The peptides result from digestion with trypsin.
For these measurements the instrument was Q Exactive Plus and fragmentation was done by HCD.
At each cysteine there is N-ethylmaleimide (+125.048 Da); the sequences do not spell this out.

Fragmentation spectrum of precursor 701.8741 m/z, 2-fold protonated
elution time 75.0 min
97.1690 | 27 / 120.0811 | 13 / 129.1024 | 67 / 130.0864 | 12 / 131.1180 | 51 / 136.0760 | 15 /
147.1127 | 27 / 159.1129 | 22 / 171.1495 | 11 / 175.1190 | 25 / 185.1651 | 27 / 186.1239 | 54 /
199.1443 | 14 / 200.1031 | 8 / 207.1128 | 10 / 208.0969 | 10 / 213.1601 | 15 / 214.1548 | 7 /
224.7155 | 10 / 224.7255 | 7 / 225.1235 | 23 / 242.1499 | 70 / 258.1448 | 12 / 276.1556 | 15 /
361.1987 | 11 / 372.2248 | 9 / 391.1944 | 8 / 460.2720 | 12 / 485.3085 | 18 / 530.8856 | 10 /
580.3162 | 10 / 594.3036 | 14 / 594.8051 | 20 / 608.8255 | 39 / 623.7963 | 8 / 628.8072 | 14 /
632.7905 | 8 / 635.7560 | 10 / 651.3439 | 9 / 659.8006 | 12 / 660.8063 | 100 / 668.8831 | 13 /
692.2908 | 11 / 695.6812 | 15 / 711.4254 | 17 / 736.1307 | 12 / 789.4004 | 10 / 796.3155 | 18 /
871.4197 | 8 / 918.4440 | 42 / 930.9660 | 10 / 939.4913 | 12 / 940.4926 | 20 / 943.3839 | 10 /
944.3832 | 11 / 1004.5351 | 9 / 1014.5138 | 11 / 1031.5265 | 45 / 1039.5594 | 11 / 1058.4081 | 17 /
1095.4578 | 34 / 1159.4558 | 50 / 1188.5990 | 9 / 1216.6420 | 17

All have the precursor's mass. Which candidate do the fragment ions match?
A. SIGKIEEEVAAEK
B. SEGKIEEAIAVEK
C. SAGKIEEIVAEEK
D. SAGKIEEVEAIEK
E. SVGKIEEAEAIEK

Option E. For the b and y ions, the match counts are 3 for A, 2 for B, 2 for C, 4 for D and 12 for E.

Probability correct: 99%
Fragment matches: 147.1127 y1, 276.1556 y2, 460.2720 y4, 789.4004 y7, 918.4440 y8, 1031.5265 y9, 580.3162 y10(2+), 1216.6420 y11, 608.8255 y11(2+), 372.2248 b4, 485.3085 b5, 1014.5138 b10, 129.1024 y1-18, 130.0864 y1-17, 258.1448 y2-18, 159.1129 a2
Apparently also in the isolation window: LQTDFEEM[+15.9949]SER, 2+, precursor 700.80. Ions: 175.1190 y1, 242.1499 b2, 391.1944 y3, 796.3155 y6, 943.3839 y7, 1058.4081 y8, 1159.4558 y9